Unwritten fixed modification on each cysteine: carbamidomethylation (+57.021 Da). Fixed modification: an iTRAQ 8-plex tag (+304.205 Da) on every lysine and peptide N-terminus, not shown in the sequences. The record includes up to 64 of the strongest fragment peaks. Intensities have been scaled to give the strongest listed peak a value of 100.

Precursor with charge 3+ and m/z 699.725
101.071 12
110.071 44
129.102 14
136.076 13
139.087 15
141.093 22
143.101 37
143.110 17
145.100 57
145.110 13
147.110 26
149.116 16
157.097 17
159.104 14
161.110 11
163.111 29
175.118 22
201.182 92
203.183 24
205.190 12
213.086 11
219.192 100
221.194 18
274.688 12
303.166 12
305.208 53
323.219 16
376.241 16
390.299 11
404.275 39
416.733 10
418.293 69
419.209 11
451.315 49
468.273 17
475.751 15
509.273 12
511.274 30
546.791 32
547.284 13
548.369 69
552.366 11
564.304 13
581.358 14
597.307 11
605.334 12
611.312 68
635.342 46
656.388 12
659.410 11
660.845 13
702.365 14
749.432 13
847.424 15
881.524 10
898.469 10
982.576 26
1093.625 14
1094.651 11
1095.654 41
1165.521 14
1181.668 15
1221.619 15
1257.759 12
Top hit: RSCELAAEVTQPK (99%)
Modified residues: only the fixed ones
Elemental formula: C75[13C]14H153N25[15N]2O28S
Monoisotopic mass: 2096.1509 Da
Matched intensity: 23%
Backbone bonds with an ion: 8 of 12
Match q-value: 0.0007
Order taken from the database: R1-E4, T10-Q11
Assignments: {"y1": 451.315, "y2": 548.369, "y2++": 274.688, "b4++": 419.209, "b5++": 475.751, "b6++": 511.274, "b7++": 546.791, "b8": 1221.619, "b8++": 611.312, "b9++": 660.845, "y3-NH3": 659.410, "b10-H2O++": 702.365, "imm. Q": 101.071}

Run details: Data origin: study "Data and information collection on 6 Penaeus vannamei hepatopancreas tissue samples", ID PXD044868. Species sampled: Penaeus vannamei. Sample conditions: material: hepatopancreas; treatment: white spot syndrome virus infection; time: 12 h post infection. Protease for the digest: trypsin. Data acquired on Q Exactive HF.